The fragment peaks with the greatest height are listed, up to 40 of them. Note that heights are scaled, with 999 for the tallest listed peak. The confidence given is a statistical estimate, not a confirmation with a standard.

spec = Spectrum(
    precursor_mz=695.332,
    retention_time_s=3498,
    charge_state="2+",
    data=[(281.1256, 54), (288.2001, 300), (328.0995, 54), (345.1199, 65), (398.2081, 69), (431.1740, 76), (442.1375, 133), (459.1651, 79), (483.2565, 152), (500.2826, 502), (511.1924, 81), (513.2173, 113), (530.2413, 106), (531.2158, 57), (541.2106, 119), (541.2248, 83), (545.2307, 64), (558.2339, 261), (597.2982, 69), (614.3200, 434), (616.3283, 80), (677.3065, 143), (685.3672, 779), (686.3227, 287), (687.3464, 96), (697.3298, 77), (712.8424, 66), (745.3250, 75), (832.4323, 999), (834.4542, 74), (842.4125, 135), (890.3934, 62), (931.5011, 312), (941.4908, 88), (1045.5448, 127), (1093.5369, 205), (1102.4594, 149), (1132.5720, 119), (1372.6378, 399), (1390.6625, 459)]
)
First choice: C[Carbamidomethyl]PSNVFANPDIR - high, 99%
Modifications: carbamidomethylation on C1
Elemental formula: C59H92N18O19S
Intensity explained: 67%
Protein: Glycerol-3-phosphate dehydrogenase [NAD(+)] 2 (gpd2, Q09845)
Protein positions: 95-106
Order not fixed by the main ion series: C1-P2, P9-D10, I11-R12
Annotation: {"288.2001": "y2+", "500.2826": "y4+", "614.3200": "y5+", "685.3672": "y6+", "832.4323": "y7+", "931.5011": "y8+", "1045.5448": "y9+", "1132.5720": "y10+", "345.1199": "b3+", "459.1651": "b4+", "558.2339": "b5+", "890.3934": "b8+", "1102.4594": "b10+", "483.2565": "y4-NH3+", "597.2982": "y5-NH3+", "442.1375": "b4-NH3+", "541.2106": "b5-NH3+", "431.1740": "a4+", "530.2413": "a5+", "686.3227": "parent-H2O++"}

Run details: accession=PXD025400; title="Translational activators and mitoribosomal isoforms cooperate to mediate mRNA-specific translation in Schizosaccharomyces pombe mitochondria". organism=Schizosaccharomyces pombe 927. The protease used was trypsin. Instrument = timsTOF Pro.